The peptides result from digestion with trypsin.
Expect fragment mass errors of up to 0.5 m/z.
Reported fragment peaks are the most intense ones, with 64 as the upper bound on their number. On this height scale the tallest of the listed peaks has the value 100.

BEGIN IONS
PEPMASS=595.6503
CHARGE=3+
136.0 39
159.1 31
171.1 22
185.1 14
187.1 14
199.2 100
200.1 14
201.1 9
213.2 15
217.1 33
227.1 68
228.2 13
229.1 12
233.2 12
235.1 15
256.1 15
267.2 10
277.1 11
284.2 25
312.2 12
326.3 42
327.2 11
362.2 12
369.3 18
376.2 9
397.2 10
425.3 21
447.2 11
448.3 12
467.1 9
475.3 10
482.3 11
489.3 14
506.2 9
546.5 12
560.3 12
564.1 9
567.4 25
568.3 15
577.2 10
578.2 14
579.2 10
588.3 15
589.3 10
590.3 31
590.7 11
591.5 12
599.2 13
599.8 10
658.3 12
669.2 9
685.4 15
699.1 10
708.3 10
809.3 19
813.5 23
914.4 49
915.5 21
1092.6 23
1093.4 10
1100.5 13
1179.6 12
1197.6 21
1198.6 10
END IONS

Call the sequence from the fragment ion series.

The precursor at m/z 595.6503 with charge 3+ has a neutral mass of 1783.929 Da.

From a start of water plus a proton (19.018), the y ions read from the C-terminal end:
y2 235.1: +216.1 = a gap that may be D + T, or E + S (this step gives no order)
y 685.4: +450.3 = a gap that this step does not resolve
y 813.5: +128.1 = K/Q
y 914.4: +100.9 = T
y 1100.5: +186.1 = W
y 1197.6: +97.1 = P
Last y ion to MH+: 587.3 = a gap that this step does not resolve

Reading the b ions from the N-terminus, with a proton (1.007) as the start:
b2 227.1: +226.1 = a gap that may be E + P, or L/I + L/I (this step gives no order)
b3 326.3: +99.2 = V
b4 425.3: +99.0 = V
b5 588.3: +163.0 = Y

Result: [gap 226.1]VVYPWT(K/Q)[gap 450.3][gap 216.1], incomplete where a mass is shown.

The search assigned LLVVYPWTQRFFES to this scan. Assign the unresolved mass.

226.1 Da is LL, whose residues add up to 226.168.
450.3 Da is RFF, whose residues add up to 450.238.
216.1 Da is ES, whose residues add up to 216.075.
Peptide mass: 1783.930 Da (calculated).

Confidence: 99%
Peak annotations: 235.1 -> y2, 685.4 -> y5, 813.5 -> y6, 914.4 -> y7, 1100.5 -> y8, 1197.6 -> y9, 599.2 -> y9^2+, 227.1 -> b2, 326.3 -> b3, 425.3 -> b4, 588.3 -> b5, 217.1 -> y2-18, 1179.6 -> y9-18, 199.2 -> a2, 136.0 -> Y immonium, 159.1 -> W immonium, 915.5 -> y7 isotope, 1198.6 -> y9 isotope